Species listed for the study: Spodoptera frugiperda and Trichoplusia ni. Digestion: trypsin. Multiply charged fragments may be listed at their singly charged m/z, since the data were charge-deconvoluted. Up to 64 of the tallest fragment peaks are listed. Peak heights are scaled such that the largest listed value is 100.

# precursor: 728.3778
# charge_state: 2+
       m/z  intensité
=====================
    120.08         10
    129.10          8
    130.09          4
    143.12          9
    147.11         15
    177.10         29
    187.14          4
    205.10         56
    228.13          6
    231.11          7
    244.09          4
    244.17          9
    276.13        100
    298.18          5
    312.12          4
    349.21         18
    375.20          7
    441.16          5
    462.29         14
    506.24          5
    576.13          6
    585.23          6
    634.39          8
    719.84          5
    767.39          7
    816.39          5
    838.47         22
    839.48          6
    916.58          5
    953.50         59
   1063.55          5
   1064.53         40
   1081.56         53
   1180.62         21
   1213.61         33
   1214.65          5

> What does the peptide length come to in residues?
Length: 14 residues.

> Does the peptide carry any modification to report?
No modifications to list.

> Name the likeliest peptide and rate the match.
GFAVQDGFTALTTK - confident, 99%

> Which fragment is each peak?
147.11 = y1; 349.21 = y3; 462.29 = y4; 838.47 = y8; 953.50 = y9; 1081.56 = y10; 1180.62 = y11; 205.10 = b2; 276.13 = b3; 375.20 = b4; 129.10 = y1-H2O; 130.09 = y1-NH3; 1063.55 = y10-H2O; 1064.53 = y10-NH3; 177.10 = a2; 228.13 = int. VQ; 244.09 = int. QD; 120.08 = imm. F

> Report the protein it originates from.
DNA 5'-3' helicase (LOC113492786, A0A7E5VDB0, Trichoplusia ni), residues 53 to 66.

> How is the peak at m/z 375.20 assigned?
m/z 375.20 = b4; the first 4 residues (GFAV), charge 1+.

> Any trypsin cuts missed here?
None.